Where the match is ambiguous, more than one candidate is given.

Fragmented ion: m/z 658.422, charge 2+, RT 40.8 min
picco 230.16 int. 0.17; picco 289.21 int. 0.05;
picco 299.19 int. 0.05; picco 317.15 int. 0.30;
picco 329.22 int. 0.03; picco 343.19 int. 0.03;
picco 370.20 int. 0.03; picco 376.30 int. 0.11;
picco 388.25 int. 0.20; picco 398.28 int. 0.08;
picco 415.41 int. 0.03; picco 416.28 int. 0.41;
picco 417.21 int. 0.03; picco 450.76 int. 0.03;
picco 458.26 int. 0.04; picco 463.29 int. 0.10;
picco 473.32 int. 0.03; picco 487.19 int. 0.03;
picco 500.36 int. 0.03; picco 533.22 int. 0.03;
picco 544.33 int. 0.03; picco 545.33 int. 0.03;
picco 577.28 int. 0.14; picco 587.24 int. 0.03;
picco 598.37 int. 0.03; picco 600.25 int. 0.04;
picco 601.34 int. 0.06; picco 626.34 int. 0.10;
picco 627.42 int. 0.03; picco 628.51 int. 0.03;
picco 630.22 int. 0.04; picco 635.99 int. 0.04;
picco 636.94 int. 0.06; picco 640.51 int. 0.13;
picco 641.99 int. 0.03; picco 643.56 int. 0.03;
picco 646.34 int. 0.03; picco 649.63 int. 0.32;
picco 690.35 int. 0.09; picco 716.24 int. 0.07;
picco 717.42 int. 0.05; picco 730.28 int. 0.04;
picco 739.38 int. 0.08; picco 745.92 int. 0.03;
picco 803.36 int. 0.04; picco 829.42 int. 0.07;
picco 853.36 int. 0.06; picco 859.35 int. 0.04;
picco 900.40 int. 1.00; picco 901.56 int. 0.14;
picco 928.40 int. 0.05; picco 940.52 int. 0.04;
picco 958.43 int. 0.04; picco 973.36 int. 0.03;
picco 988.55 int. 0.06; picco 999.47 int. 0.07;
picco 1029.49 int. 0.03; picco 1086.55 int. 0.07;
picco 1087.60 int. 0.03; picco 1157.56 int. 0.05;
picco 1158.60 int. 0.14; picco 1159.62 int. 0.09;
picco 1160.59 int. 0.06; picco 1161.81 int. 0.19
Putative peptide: [+229.1629]-SVPLLNSK[+229.1629]
How sure: secure, 99%
Modified residues: a TMT 6/10/11-plex tag on the N-terminus and a TMT 6/10/11-plex tag on K8; Matched intensity: 61%; Source protein: Acetyl-CoA carboxylase 1 (ACACA, Q13085); Observed mass: 1314.829 Da
Peak annotations: y6 900.40 | b2 416.28 | precursor-H2O++ 649.63 | b1 317.15 | a2 388.25 | y3 577.28 | y6 13C 901.56 | y1 376.30 | b4 626.34 | y2 463.29 | y4 690.35 | b5 739.38 | b2-H2O 398.28 | y7 999.47 | b6 853.36 | a1 289.21 | b7 940.52 | y5 803.36 | b2 13C 417.21 | a4 598.37 | b4 13C 627.42

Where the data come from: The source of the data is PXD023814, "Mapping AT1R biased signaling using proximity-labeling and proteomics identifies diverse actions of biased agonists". This one is from Homo sapiens. The sample: material: cells (streptavidin-enriched proximity-labeled proteins); genotype: doxycycline-inducible AT1R-APEX overexpression; extract: biotin-streptavidin enrichment; method: TMT multiplexed labeling, Orbitrap. Peptides were produced with trypsin as the protease. Fragmentation by CID. Fragment masses are of low resolution, good to about 0.5 m/z.